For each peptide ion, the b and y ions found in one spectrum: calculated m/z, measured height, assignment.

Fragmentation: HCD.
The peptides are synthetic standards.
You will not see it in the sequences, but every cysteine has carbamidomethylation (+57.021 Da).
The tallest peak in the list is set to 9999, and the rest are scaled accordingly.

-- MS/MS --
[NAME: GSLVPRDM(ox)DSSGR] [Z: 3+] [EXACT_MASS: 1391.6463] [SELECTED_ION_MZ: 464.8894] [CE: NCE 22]
mass, Abund, Annotation
145.061, 202, b2
175.119, 8, y1
258.145, 933, b3
319.172, 22, y3
357.213, 495, b4
406.204, 92, y4
470.201, 67, y8²⁺
518.727, 9999, y9²⁺
521.231, 24, y5
568.262, 2568, y10²⁺
624.804, 1517, y11²⁺
668.267, 11, y6
783.294, 7, y7

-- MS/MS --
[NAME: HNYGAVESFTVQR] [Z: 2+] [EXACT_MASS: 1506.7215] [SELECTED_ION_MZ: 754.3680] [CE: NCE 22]
mass, Abund, Annotation
175.119, 1185, y1
252.109, 9999, b2
303.178, 557, y2
415.172, 2893, b3
472.194, 479, b4
503.294, 655, y4
543.231, 1831, b5
642.299, 1929, b6
650.362, 471, y5
685.839, 2428, y12²⁺
737.394, 2364, y6
771.342, 1892, b7
866.437, 3144, y7
965.505, 2121, y8
1005.442, 428, b9
1093.564, 4321, y10
1205.559, 556, b11
1256.627, 7538, y11
1370.670, 2380, y12

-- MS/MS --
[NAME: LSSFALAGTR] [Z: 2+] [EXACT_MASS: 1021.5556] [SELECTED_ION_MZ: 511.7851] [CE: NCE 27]
mass, Abund, Annotation
175.119, 343, y1
201.123, 3640, b2
276.167, 146, y2
294.677, 58, y6²⁺
333.188, 2585, y3
368.211, 371, y7²⁺
404.225, 5444, y4
411.727, 293, y8²⁺
435.224, 214, b4
455.243, 162, y9²⁺
506.261, 791, b5
517.309, 7114, y5
588.346, 8437, y6
619.345, 249, b6
690.382, 141, b7
735.415, 4482, y7
822.447, 9999, y8
909.479, 6098, y9

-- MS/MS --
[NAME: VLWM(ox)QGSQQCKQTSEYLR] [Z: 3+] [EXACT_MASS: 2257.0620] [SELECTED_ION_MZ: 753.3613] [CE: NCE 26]
mass, Abund, Annotation
175.119, 680, y1
213.160, 3944, b2
288.203, 268, y2
399.239, 1413, b3
451.266, 282, y3
512.775, 584, y8²⁺
546.274, 1019, b4
580.309, 191, y4
592.790, 799, y9²⁺
656.819, 621, y10²⁺
667.341, 1456, y5
674.333, 582, b5
720.849, 1077, y11²⁺
731.354, 569, b6
764.365, 1381, y12²⁺
768.389, 1555, y6
792.875, 6619, y13²⁺
856.905, 6846, y14²⁺
896.447, 1255, y7
930.422, 7654, y15²⁺
1023.462, 9999, y16²⁺
1080.004, 911, y17²⁺
1184.573, 289, y9

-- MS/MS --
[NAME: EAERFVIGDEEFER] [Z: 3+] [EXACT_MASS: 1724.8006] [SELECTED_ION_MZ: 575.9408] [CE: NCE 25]
mass, Abund, Annotation
175.119, 1266, y1
201.087, 212, b2
226.119, 124, y3²⁺
304.162, 820, y2
317.153, 234, b5²⁺
355.161, 269, y5²⁺
366.687, 978, b6²⁺
412.675, 333, y6²⁺
423.229, 300, b7²⁺
441.185, 282, y7²⁺
451.230, 3083, y3
451.740, 78, b8²⁺
486.231, 114, b4
497.727, 1589, y8²⁺
509.254, 162, b9²⁺
573.775, 156, b10²⁺
580.273, 3466, y4
633.299, 889, b5
698.846, 231, y11²⁺
709.315, 2666, y5
732.367, 4587, b6
763.368, 1146, y12²⁺
798.886, 421, y13²⁺
824.342, 2098, y6
845.452, 1407, b7
881.364, 9999, y7
902.473, 426, b8
994.448, 2805, y8
1017.500, 329, b9
1093.516, 111, y9
1146.543, 143, b10